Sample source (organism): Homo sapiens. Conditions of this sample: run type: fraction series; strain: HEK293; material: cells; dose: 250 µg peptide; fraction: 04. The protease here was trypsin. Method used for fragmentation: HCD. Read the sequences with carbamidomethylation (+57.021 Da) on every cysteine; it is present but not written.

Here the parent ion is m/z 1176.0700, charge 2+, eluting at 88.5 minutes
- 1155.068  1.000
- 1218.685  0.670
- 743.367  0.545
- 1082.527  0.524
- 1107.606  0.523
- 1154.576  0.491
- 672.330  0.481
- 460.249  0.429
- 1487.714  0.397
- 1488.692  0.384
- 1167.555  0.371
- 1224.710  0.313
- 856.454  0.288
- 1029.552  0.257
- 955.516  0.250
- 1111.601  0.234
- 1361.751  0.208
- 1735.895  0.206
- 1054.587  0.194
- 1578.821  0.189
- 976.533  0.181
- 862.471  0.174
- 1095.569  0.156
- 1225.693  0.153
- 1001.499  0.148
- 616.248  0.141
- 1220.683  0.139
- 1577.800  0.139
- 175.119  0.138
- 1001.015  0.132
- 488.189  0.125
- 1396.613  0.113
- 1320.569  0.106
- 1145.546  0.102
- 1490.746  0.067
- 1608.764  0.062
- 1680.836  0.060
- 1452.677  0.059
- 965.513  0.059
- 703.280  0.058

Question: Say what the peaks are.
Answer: 175.12 (y1), 460.25 (y4), 672.33 (y6), 743.37 (y7), 856.45 (y8), 955.52 (y9), 1054.59 (y10), 1224.71 (y12), 1361.75 (y13), 1577.80 (y15), 1735.90 (y17), 1001.02 (y19 2+), 1082.53 (y20 2+), 488.19 (b4), 616.25 (b5), 703.28 (b6), 1396.61 (b13), 1608.76 (b15), 1167.56 (precursor-NH3 2+)

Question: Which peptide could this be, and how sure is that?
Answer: [Carbamyl]-SGYHQSASEHGLVVIAPDTSPR - firm

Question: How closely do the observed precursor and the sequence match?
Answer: Calculated m/z: 1176.0724; error: -2.0 ppm.